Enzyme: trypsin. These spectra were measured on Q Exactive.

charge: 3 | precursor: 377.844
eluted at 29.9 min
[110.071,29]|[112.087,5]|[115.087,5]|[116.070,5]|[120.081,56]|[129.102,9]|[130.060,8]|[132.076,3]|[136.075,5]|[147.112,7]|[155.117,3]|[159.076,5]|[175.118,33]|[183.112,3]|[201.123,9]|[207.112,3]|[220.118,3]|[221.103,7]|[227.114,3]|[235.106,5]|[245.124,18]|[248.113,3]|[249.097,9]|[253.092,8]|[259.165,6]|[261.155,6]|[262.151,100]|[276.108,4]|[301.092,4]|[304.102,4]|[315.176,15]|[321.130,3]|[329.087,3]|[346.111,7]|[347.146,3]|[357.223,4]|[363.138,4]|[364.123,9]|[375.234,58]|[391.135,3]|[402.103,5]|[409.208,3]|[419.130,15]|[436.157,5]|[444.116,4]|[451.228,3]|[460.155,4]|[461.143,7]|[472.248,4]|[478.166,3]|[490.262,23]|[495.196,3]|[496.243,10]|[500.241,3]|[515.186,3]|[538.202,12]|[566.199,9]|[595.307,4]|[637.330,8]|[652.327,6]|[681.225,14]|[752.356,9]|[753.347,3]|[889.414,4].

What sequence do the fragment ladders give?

The neutral mass is 1130.510 Da for the 3+ precursor at m/z 377.844.

y series from the C-terminal end, starting value H2O + H+ (19.018):
y1 175.118: +156.100 = R
y2 262.151: +87.033 = S
y3 375.234: +113.083 = L/I
y4 490.262: +115.028 = D
y5 637.330: +147.068 = F
y6 752.356: +115.026 = D
y7 889.414: +137.058 = H
From the last y ion to the whole peptide (MH+): 242.10 = a gap that fits N + Q (order open)

These steps get as far as [gap 242.10]HDFDLSR, leaving the gaps open. Each L may be isoleucine.

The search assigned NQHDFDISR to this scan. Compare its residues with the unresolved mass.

- NQ: calculated 242.102, observed 242.10
Total: 1130.510 Da calculated, 1130.510 Da from the precursor.

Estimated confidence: 99%
Labelled peaks: 110.071 (immonium H), 112.087 (immonium R-NH3), 120.081 (immonium F), 175.118 (y1), 183.112 (int IS-H2O), 201.123 (int IS), 245.124 (y2-NH3), 253.092 (int HD), 262.151 (y2), 357.223 (y3-H2O), 363.138 (b3-NH3), 375.234 (y3), 472.248 (y4-H2O), 478.166 (b4-NH3), 490.262 (y4), 495.196 (b4), 515.186 (int HDFD), 637.330 (y5), 752.356 (y6), 889.414 (y7)
Looks chimeric with: TGVSFDK [z=2] - 147.112 (y1), 159.076 (b2), 409.208 (y3), 496.243 (y4), 595.307 (y5), 652.327 (y6)